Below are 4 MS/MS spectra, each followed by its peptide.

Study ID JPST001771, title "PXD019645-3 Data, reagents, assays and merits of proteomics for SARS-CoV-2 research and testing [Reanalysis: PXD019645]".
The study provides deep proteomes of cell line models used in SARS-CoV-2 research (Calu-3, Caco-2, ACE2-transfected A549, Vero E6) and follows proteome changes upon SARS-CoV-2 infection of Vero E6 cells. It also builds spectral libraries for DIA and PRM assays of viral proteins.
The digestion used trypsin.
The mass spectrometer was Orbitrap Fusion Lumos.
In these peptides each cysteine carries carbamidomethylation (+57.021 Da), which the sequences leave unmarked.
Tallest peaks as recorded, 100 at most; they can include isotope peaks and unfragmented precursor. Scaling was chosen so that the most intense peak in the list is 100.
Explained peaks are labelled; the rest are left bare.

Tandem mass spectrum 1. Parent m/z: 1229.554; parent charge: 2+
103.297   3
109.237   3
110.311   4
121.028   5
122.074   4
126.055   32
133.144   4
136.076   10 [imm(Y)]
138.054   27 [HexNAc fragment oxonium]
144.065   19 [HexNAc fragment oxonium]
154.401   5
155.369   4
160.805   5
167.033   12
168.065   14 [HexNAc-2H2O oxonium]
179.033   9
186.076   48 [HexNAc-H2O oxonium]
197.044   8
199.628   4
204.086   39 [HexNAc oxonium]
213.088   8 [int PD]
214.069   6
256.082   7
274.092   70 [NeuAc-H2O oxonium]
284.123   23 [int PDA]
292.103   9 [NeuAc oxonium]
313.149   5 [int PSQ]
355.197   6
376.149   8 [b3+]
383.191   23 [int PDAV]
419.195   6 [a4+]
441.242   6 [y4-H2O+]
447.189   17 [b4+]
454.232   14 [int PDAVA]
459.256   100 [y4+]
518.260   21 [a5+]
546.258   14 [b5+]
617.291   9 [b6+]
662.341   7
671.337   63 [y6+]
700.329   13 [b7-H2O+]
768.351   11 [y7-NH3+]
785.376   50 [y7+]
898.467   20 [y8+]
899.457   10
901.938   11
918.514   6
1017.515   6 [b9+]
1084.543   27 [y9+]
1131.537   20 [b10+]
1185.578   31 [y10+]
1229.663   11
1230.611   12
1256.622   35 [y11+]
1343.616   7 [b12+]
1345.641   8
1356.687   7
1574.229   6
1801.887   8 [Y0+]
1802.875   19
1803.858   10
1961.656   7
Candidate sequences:
1. YPDAVATWLNPDPSQK with O-linked sugar of composition HexNAc1Hex1NeuAc1 (+656.228 Da) (unlocalised) | 0.90

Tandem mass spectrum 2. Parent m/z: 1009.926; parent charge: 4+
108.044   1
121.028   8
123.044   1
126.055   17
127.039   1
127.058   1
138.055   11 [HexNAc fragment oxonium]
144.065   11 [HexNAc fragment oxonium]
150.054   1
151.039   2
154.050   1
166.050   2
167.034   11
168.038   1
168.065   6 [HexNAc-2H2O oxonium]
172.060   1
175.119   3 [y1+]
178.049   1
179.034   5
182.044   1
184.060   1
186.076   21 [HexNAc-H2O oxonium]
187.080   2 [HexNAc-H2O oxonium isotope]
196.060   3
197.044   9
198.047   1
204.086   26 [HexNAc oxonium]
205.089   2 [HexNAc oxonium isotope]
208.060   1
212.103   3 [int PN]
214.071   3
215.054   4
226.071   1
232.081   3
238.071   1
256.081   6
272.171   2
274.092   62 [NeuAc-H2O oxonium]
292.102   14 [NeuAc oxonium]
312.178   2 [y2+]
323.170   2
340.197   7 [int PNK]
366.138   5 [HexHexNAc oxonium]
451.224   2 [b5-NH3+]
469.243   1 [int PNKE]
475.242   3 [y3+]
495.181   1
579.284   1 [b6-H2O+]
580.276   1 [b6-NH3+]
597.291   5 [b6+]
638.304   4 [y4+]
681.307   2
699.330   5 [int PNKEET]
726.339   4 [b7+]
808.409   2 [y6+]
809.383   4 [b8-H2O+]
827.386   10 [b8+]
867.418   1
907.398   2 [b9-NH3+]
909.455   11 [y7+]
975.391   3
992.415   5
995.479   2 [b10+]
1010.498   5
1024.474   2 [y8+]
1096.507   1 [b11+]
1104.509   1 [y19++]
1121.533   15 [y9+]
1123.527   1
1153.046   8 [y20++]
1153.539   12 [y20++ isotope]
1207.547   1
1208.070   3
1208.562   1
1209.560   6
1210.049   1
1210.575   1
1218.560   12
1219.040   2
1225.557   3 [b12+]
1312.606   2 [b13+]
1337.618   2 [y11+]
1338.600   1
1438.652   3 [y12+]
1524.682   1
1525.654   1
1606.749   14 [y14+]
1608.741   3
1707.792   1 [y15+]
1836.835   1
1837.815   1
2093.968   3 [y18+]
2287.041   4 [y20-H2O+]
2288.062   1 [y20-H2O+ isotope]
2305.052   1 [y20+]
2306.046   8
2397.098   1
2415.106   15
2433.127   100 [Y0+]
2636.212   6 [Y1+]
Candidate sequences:
1. GAPNKEETPATESPDTGLYYHR + O-linked sugar of composition HexNAc2Hex2NeuAc3 (+1603.551 Da) (site open) | 0.90

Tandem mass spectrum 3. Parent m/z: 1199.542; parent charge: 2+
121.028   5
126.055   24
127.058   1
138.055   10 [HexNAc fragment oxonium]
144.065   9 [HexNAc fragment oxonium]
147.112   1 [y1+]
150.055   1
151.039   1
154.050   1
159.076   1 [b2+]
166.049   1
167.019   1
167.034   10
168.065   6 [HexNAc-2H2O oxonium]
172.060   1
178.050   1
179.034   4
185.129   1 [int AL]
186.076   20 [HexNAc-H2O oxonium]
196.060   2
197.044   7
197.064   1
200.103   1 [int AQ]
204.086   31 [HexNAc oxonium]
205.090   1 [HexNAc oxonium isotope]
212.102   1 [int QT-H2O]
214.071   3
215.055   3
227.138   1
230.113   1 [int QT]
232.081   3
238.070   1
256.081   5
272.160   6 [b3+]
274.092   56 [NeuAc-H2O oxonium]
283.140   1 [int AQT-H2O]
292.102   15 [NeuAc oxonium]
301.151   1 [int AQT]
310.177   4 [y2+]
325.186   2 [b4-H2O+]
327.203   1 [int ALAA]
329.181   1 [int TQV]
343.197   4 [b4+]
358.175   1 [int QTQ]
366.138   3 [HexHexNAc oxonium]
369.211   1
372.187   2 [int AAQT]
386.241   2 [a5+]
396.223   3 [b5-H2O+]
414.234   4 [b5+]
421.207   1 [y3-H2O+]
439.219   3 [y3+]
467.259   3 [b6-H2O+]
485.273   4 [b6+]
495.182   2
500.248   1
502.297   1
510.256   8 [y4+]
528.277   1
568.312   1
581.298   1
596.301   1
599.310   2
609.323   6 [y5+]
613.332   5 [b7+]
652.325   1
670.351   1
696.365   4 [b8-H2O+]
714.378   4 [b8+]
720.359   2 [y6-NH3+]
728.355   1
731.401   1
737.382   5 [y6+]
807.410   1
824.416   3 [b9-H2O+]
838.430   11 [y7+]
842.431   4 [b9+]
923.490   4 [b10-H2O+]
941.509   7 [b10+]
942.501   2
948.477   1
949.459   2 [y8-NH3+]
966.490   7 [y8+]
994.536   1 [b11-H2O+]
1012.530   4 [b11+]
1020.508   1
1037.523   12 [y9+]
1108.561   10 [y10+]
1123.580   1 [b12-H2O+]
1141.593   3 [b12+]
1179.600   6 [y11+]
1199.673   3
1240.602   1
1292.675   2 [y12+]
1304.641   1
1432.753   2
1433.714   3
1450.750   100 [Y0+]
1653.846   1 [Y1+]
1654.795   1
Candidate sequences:
1. SALAAAQTQVAEYK, carrying O-linked sugar of composition HexNAc1Hex1NeuAc2 (+947.323 Da) at an undetermined site | 0.90

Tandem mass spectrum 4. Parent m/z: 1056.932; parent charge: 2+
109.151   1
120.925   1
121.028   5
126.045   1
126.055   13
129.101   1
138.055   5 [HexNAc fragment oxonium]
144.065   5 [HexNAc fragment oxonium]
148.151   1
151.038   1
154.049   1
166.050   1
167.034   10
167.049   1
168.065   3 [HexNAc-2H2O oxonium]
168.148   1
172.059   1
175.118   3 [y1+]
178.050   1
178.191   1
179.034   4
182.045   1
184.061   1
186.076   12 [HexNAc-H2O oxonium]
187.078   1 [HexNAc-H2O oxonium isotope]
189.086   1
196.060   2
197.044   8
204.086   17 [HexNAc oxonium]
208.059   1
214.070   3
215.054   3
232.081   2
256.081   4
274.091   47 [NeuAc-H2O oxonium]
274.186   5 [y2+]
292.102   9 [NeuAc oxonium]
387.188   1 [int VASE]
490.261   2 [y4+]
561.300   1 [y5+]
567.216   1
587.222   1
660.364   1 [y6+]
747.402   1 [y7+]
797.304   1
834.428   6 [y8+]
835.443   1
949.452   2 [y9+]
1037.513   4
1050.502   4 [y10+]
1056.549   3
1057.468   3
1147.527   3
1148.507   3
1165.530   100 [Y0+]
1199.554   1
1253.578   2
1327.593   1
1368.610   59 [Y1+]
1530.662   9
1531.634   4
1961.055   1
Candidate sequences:
1. DTDSSVASEVR + O-linked sugar of composition HexNAc1Hex1NeuAc2 (+947.323 Da) (site open) | 0.90